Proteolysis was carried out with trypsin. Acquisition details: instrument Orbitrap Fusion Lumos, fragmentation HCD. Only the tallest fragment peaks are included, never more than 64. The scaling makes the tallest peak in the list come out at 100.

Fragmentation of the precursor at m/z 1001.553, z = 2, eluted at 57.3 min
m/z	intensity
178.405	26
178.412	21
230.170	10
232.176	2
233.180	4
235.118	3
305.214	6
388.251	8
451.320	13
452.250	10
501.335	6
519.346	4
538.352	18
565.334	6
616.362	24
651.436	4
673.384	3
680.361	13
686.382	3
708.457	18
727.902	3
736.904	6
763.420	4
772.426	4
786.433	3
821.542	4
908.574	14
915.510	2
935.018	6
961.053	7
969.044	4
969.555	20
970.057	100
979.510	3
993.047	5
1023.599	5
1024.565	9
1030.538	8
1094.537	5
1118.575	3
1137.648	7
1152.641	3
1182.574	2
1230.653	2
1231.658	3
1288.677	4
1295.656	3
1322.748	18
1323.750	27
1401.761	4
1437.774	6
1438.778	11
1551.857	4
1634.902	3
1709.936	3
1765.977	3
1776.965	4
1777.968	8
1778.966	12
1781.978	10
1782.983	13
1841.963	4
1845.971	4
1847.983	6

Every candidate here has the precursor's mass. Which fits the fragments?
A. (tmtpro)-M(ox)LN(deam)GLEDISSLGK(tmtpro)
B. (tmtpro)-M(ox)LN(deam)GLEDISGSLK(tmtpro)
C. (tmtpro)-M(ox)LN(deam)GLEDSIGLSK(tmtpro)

Candidate C: (tmtpro)-M(ox)LN(deam)GLEDSIGLSK(tmtpro).

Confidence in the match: 0.99
Labelled peaks: 305.214 = tag ion, 451.320 = y1, 452.250 = b1, 501.335 = b2-CH4SO, 538.352 = y2, 565.334 = b2, 616.362 = b3-CH4SO, 651.436 = y3, 673.384 = b4-CH4SO, 680.361 = b3, 708.457 = y4, 821.542 = y5, 908.574 = y6, 915.510 = b6-CH4SO, 969.555 = precursor-CH4SO++, 979.510 = b6, 993.047 = precursor-NH3++, 1023.599 = y7, 1030.538 = b7-CH4SO, 1094.537 = b7, 1152.641 = y8, 1230.653 = b9-CH4SO, 1322.748 = y10, 1323.750 = y10 M+1, 1437.774 = y11, 1438.778 = y11 M+1